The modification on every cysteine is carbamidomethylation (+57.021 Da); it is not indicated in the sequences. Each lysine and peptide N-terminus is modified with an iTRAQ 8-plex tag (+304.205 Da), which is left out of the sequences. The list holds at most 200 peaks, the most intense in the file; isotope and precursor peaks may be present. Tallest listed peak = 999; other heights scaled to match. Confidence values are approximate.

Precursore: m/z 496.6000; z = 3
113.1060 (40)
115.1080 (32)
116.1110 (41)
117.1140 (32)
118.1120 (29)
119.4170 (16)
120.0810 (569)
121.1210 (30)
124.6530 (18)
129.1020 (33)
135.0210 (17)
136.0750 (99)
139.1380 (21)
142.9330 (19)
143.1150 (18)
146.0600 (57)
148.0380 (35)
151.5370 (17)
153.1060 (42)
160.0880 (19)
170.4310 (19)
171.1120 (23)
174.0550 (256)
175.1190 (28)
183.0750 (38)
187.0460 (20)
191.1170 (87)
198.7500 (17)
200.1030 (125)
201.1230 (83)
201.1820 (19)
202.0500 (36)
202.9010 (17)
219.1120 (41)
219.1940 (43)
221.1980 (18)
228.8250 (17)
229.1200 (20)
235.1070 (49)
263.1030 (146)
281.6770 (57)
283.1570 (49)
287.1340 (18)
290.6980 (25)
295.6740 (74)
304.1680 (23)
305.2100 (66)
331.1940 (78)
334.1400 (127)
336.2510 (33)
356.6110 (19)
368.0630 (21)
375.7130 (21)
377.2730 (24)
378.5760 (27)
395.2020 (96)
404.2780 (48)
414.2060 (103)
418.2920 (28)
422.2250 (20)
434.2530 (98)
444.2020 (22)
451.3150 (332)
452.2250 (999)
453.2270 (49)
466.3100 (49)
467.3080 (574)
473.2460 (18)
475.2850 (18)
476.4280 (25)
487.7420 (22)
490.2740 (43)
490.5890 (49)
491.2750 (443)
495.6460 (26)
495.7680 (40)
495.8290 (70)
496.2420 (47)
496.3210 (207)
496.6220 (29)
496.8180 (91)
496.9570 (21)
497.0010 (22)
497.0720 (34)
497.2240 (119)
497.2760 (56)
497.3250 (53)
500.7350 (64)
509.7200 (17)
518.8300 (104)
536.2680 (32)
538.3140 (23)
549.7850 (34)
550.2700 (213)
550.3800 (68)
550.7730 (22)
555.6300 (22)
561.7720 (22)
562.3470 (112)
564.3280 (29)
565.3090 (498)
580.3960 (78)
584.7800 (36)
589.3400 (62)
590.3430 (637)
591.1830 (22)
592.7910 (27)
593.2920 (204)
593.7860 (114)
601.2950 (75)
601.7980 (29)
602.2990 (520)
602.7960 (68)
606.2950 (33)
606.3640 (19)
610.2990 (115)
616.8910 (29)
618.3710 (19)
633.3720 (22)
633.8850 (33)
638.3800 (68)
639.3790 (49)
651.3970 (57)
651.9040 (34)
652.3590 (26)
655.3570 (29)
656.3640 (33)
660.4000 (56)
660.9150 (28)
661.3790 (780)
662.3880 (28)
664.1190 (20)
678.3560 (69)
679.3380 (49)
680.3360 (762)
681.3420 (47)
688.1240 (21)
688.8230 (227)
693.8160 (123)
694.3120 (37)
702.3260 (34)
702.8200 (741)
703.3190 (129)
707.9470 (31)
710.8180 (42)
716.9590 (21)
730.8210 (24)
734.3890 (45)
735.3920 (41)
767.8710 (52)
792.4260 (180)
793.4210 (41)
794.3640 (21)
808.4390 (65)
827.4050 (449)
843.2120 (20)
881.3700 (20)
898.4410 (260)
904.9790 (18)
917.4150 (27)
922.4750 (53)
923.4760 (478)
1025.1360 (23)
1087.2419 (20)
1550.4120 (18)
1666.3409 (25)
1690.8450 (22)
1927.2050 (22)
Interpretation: EGVAFDIGGYR
Confidence in the match: 0.99
Mods: only the fixed ones
Formula: C60[13C]7H102N17[15N]O20
Mass error: +3.9 ppm
Bond coverage: 9 of 10
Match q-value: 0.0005
Taxon: Phaeodactylum tricornutum
Observed mass: 1486.778 Da
Assigned peaks:
y(4) 452.2250
b(4) 661.3790
y(6) 680.3360
b(3) 590.3430
y(5) 565.3090
b(6) 923.4760
y(7) 827.4050
b(2) 491.2750
y(8) 898.4410
internal FD 263.1030
internal AFD 334.1400
a(3) 562.3470
y(7)(2+) 414.2060
imm Y 136.0750
b(1) 434.2530
y(3) 395.2020
internal AF-28 191.1170
internal DI-28 201.1230
cleaved tag 305.2100
b(5) 808.4390
y(5)(2+) 283.1570
y(4) iso1 453.2270
precursor-18(3+) 490.5890
internal FD-28 235.1070
y(6) iso1 681.3420
internal AF 219.1120
reporter ion 116.1110
reporter ion 113.1060
reporter ion 115.1080
reporter ion 117.1140
reporter ion 121.1210
reporter ion 118.1120
y(1) 175.1190
b(4) iso1 662.3880
internal VA 171.1120
internal DI 229.1200

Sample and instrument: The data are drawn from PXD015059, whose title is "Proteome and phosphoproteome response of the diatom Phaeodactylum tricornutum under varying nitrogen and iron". This one is from Phaeodactylum tricornutum. Sample details: material: cells. The protein sample was treated with trypsin for digestion. The instrument was LTQ Orbitrap Velos.